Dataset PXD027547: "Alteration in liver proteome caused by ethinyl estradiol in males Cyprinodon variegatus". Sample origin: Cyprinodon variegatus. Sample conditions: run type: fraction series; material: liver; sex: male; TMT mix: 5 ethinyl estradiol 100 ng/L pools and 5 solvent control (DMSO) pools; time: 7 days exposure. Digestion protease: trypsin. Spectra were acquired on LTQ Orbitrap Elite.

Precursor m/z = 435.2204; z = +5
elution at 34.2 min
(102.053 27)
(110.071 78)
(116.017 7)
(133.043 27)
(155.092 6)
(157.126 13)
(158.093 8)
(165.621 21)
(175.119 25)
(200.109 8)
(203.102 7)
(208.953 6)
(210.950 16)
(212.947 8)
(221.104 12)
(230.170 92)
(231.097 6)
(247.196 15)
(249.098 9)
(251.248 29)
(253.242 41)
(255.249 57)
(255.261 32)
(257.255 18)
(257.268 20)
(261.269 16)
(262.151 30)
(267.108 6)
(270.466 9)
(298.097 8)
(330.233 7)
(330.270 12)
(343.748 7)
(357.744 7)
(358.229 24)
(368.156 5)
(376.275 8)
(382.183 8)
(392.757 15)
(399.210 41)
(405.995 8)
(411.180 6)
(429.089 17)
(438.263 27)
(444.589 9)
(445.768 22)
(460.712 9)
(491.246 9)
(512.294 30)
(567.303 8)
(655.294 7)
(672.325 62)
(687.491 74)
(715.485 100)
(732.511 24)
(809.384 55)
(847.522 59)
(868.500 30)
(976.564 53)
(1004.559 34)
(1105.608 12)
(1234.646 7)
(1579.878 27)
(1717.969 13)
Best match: [+229.1629]-QK[+229.1629]C[+57.0215]EETEHC[+57.0215]IHSR (prob. 99%)
PTMs: a TMT 6/10/11-plex tag on the N-terminus, a TMT 6/10/11-plex tag on K2, carbamidomethylation on C3 and carbamidomethylation on C9
Elemental formula: C83[13C]8H148N26[15N]2O29S2
Observed mass: 2171.066 Da
Stretches of unproven order: none
Assignments: 110.071: H immonium | 133.043: C(cam) immonium | 158.093: y1-NH3 | 175.119: y1 | 200.109: y3²⁺ | 203.102: int(ET-CO) | 230.170: tag ion | 231.097: int(ET) | 249.098: int(EH-H2O) | 262.151: y2 | 267.108: int(EH) | 270.466: y6³⁺ | 298.097: int(HC[+57.0215]) | 330.233: a1 | 358.229: b1 | 368.156: int(TEH) | 382.183: y3-NH3 | 399.210: y3 | 411.180: int(HC[+57.0215]I) | 438.263: b3²⁺ | 460.712: y7-H2O²⁺ | 512.294: y4 | 567.303: b5²⁺ | 655.294: y5-NH3 | 672.325: y5 | 687.491: a2 | 715.485: b2 | 809.384: y6 | 847.522: a3 | 976.564: a4 | 1004.559: b4 | 1234.646: b6